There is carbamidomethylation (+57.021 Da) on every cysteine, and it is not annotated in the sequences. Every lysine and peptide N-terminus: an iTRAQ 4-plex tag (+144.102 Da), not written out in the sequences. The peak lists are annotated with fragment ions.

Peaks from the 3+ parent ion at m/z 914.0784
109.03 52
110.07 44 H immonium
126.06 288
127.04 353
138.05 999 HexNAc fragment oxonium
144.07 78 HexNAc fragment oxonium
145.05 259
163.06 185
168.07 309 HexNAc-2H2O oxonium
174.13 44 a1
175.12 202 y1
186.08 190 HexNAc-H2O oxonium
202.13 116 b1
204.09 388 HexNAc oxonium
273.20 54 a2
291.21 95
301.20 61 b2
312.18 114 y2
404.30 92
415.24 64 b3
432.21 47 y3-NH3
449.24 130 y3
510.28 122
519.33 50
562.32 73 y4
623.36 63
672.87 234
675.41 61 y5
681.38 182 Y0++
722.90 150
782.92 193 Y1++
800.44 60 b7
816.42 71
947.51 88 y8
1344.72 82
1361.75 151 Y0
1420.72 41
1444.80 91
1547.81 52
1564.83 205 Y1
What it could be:
#1 GVN[Glycan:HexNAc2Hex6]GSQLLHHR (90%)
Elemental formula: C107[13C]3H182N23[15N]O56
Mass error: -2.5 ppm
Share of listed intensity explained: 63%
Cleavages seen: 8 of 10
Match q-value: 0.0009
Source protein: Sperm-associated antigen 11B (Spag11b, Q3UW43)
Observed mass: 2739.213 Da

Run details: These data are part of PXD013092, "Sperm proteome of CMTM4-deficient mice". The biological material was derived from Mus musculus. Experimental condition: material: sperm; itraq mix: Cmtm4 knockout and wild type. The protease used was trypsin. Data acquired on Q Exactive.